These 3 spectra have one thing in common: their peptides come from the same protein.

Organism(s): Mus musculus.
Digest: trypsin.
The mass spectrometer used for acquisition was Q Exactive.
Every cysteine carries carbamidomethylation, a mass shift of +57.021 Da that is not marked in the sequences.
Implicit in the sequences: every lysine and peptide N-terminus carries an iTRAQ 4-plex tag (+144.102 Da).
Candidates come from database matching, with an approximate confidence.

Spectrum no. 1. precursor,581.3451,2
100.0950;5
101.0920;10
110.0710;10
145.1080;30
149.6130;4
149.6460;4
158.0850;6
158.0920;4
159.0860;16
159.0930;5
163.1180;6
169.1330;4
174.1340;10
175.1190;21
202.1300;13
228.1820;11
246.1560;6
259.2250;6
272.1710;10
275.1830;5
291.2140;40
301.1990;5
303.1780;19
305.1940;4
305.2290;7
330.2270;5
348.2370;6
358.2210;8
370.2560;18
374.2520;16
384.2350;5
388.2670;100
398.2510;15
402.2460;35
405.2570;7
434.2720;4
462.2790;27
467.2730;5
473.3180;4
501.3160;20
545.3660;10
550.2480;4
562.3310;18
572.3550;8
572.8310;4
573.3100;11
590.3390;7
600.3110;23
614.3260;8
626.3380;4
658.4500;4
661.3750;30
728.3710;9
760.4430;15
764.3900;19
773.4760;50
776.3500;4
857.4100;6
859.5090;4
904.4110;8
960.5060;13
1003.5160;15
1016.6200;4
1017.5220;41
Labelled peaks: 291.2140 y1 +K | 348.2370 y2 +G | 405.2570 y3 +G | 462.2790 y4 +G | 590.3390 y5 +Q | 661.3750 y6 +A | 760.4430 y7 +V | 859.5090 y8 +V | 202.1300 b1 +G | 303.1780 b2 +T | 402.2460 b3 +V | 501.3160 b4 +V | 572.3550 b5 +A | 330.2270 y2-H2O | 573.3100 y5-NH3 | 384.2350 b3-H2O | 174.1340 a1 | 275.1830 a2 | 374.2520 a3 | 473.3180 a4 | 572.8310 parent-NH3^2 | 145.1080 cleaved tag
Shortlist:
1. GTVVAQGGGK [secure]

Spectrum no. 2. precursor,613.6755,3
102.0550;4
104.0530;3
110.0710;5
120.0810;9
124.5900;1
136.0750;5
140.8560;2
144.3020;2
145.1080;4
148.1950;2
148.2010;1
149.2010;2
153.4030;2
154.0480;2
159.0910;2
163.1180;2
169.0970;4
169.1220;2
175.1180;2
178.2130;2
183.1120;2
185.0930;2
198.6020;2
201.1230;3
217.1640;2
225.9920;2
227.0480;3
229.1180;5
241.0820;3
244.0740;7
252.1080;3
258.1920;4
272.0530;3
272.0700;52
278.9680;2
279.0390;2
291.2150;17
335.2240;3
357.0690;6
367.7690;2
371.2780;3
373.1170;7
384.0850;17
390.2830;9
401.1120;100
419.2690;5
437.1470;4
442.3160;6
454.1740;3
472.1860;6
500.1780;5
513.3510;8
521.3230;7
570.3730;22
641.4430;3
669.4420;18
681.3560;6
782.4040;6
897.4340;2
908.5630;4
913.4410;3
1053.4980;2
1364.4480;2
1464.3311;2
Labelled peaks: 291.2150 y1 +K | 390.2830 y2 +V | 521.3230 y3 +M | 681.3560 y4 +C | 782.4040 y5 +T | 913.4410 y6 +M | 258.1920 b1 +L | 371.2780 b2 +L | 442.3160 b3 +A | 513.3510 b4 +A | 570.3730 b5 +G | 669.4420 b6 +V | 1053.4980 y8-H2O | 908.5630 b9-H2O | 641.4430 a6 | 104.0530 immonium M | 145.1080 cleaved tag
Shortlist:
1. LLAAGVVSAMTCMVK [secure]

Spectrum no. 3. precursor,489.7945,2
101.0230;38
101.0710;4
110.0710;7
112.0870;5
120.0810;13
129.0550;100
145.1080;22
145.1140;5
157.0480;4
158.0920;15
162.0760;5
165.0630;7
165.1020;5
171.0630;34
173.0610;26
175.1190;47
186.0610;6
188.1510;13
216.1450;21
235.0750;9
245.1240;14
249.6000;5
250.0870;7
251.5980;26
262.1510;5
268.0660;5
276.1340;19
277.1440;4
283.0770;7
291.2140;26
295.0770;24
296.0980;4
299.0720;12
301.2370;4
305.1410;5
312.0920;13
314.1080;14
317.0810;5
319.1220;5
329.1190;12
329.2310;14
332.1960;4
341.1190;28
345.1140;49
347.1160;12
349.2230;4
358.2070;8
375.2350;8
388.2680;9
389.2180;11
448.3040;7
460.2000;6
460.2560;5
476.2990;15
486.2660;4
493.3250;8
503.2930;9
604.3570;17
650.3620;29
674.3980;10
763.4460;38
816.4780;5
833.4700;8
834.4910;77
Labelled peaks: 175.1190 y1 +R | 262.1510 y2 +S | 375.2350 y3 +L | 503.2930 y4 +Q | 650.3620 y5 +F | 763.4460 y6 +L | 216.1450 b1 +A | 329.2310 b2 +L | 476.2990 b3 +F | 604.3570 b4 +Q | 158.0920 y1-NH3 | 245.1240 y2-NH3 | 358.2070 y3-NH3 | 486.2660 y4-NH3 | 188.1510 a1 | 301.2370 a2 | 448.3040 a3 | 389.2180 LFQ internal | 101.0710 immonium Q | 112.0870 immonium R-NH3 | 120.0810 immonium F | 145.1080 cleaved tag
Shortlist:
1. ALFQLSR [secure]

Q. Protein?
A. Protein unc-45 homolog A (Unc45a, Q99KD5).

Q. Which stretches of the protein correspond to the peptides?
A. ALFQLSR (573-579), LLAAGVVSAMTCMVK (639-653), GTVVAQGGGK (682-691).

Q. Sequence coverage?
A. Of 944 residues, they cover 32 (3%).